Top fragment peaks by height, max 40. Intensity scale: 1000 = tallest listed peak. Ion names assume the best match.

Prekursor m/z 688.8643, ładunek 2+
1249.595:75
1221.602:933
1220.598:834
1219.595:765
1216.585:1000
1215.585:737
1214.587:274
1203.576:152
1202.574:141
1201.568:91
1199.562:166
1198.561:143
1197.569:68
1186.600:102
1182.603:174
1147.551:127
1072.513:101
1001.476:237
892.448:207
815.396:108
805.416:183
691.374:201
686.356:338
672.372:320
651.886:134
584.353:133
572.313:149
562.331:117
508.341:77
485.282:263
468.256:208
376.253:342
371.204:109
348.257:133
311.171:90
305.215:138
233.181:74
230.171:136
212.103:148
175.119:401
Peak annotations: y1 at 175.119, y4 at 485.282, y5 at 572.313, y6 at 686.356, y7 at 815.396, y8 at 1001.476, b1 at 376.253, b2 at 562.331, b3 at 691.374, b4 at 805.416, b5 at 892.448, y3-NH3 at 371.204, y4-NH3 at 468.256, a1 at 348.257, internal PNV at 311.171, intact tag at 305.215
Top candidate: (+304.21)-AWENSPNVR
Estimated confidence: very strong, 99%
Close rivals: -
Modifications: a TMTpro tag on the N-terminus | Molecular formula: C54[13C]7H94N16[15N]2O18 | Precursor mass error: -2.1 ppm | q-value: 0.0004 | Source protein: Protein PRRC2C (PRRC2C, Q9Y520) | Measured neutral mass: 1375.714 Da

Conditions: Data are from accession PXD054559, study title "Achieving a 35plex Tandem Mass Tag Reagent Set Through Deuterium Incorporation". Source organism: Homo sapiens. The sample: material: cells. Digestion was done with trypsin. Tandem mass spectra were obtained by HCD.